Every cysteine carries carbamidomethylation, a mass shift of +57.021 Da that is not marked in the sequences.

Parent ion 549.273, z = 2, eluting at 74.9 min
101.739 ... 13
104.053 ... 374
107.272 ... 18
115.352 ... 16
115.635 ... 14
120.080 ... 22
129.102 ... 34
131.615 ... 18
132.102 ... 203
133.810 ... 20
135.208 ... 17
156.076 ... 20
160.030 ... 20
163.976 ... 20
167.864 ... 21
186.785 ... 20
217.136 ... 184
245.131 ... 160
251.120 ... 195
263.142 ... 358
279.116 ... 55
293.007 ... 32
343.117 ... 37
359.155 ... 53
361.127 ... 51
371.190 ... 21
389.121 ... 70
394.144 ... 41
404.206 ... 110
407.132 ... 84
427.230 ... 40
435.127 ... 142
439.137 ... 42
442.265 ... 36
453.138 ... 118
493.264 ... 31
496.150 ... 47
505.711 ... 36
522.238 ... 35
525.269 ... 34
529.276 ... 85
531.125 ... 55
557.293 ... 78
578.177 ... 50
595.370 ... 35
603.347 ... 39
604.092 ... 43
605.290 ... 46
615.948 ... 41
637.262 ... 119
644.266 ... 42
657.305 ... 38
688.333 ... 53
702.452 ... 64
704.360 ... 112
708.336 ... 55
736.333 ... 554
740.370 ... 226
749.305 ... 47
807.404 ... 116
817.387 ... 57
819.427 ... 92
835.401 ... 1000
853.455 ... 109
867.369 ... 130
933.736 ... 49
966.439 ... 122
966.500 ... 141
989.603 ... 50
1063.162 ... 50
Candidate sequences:
  MFDKDVVML | 0.99
Formula: C49H80N10O14S2
Calculated mass: 1096.5297 Da
Bonds covered: 8 of 8
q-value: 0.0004
Residues whose order the peaks leave open: none
Ions assigned: {"imm M": 104.053, "imm F": 120.080, "y1": 132.102, "y2-H2O": 245.131, "a2": 251.120, "y2": 263.142, "b2": 279.116, "internal DKD": 359.155, "b3": 394.144, "internal KDVV": 442.265, "b4": 522.238, "b5": 637.262, "a6": 708.336, "b6": 736.333, "a7": 807.404, "b7-H2O": 817.387, "y7": 819.427, "b7": 835.401, "b8": 966.439, "y8": 966.500}

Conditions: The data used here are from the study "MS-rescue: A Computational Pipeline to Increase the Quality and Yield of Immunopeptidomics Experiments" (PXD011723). Sample organism: Homo sapiens. The peptides under study were measured in the absence of a protease digestion step. For these measurements the instrument was Orbitrap Fusion Lumos.